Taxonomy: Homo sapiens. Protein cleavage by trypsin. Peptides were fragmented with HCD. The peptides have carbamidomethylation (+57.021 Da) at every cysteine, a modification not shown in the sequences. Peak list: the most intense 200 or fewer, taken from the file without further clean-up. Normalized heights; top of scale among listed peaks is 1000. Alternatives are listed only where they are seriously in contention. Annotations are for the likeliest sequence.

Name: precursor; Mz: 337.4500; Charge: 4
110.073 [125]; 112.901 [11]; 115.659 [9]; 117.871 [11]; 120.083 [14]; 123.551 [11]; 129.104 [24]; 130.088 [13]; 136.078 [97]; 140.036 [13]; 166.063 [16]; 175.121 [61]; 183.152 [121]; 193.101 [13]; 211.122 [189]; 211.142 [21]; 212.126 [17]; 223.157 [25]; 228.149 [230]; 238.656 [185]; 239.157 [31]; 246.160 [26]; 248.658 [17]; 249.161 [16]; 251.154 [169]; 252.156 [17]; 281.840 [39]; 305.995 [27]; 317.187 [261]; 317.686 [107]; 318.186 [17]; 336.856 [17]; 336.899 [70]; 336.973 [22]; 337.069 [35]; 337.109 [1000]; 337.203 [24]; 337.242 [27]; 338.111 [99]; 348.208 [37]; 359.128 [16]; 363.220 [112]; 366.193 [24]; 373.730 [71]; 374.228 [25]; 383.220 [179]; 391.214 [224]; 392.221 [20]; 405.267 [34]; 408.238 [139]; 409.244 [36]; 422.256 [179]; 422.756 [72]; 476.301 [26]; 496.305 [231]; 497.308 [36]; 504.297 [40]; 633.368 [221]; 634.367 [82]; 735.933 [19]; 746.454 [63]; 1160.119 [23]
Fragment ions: y1 at 175.121, y2 at 246.160, y3 at 383.220, y4 at 496.305, y4 2+ at 248.658, y5 at 633.368, y5 2+ at 317.187, y6 at 746.454, y6 2+ at 373.730, y7 2+ at 422.256, y7 3+ at 281.840, b2 at 228.149, b3 at 391.214, b4 at 504.297, y3-NH3 at 366.193, b2-NH3 at 211.122, a3 at 363.220, a4 at 476.301, int(LH-CO) at 223.157, int(LH) at 251.154, int(PLH) at 348.208, immonium H at 110.073, immonium Y at 136.078, b2-NH3 M+1 at 212.126, int(LH) M+1 at 252.156, y5 2+ M+1 at 317.686, y5 2+ M+2 at 318.186, b3 M+1 at 392.221, y7 2+ M+1 at 422.756, y4 M+1 at 497.308, y5 M+1 at 634.367
Candidate: ARYIPLHLHAR (90%)
Calculated monoisotopic mass: 1345.7731 Da
Precursor mass error: -1.7 ppm
Explained intensity: 59%
Protein match: Pseudouridylate synthase RPUSD4, mitochondrial (RPUSD4, Q96CM3)
Location: 315-325
Taxon: Homo sapiens
Order not shown by the fragments: A1-R2